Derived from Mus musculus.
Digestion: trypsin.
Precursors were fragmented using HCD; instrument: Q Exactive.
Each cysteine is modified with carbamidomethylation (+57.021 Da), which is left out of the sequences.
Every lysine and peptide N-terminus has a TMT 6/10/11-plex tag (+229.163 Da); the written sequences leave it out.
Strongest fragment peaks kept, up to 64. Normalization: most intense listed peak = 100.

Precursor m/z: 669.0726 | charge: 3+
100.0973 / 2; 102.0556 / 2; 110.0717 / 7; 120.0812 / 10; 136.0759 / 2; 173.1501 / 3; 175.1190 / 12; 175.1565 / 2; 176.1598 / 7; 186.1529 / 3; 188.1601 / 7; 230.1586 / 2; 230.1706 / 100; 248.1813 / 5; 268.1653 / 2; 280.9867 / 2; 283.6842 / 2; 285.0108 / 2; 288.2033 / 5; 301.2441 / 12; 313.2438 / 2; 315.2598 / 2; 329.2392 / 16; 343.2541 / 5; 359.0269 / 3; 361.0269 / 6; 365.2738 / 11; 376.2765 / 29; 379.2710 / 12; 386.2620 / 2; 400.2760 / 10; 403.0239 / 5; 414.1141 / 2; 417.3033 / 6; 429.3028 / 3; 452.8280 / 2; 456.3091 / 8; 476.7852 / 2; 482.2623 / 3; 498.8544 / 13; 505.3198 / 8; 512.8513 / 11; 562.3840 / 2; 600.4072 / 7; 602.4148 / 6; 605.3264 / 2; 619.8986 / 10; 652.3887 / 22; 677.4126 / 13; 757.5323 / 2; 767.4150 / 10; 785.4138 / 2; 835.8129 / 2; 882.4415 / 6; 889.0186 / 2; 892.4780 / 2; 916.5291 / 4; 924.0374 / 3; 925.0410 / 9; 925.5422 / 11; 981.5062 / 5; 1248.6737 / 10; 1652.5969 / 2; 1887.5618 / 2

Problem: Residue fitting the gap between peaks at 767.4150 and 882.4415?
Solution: They sit 115.0265 apart, and that matches aspartate (D) (residue mass 115.0269).

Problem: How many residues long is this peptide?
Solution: 12 amino acid residues.

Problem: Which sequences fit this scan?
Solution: VAKPGLVDDFEK [0.99]

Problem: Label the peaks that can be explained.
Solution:
| m/z | ion |
|---|---|
| 230.1706 | intact tag |
| 376.2765 | y(1) |
| 652.3887 | y(3) |
| 329.2392 | b(1) |
| 677.4126 | b(9)^2 |
| 379.2710 | b(3)^2 |
| 301.2441 | a(1) |
| 512.8513 | b(6)^2 |
| 767.4150 | y(4) |
| 120.0812 | imm(F) |
| 400.2760 | b(2) |
| 1248.6737 | y(9) |
| 619.8986 | b(8)^2 |
| 505.3198 | y(2) |
| 456.3091 | b(5)^2 |
| 882.4415 | y(5) |
| 981.5062 | y(6) |
| 482.2623 | int. PGLVD |
| 429.3028 | int. AK |
| 757.5323 | b(3) |
| 562.3840 | b(7)^2 |
| 102.0556 | imm(E) |
| 268.1653 | int. PGL |

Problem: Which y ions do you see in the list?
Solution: y1, y2, y3, y4, y5, y6 and y9.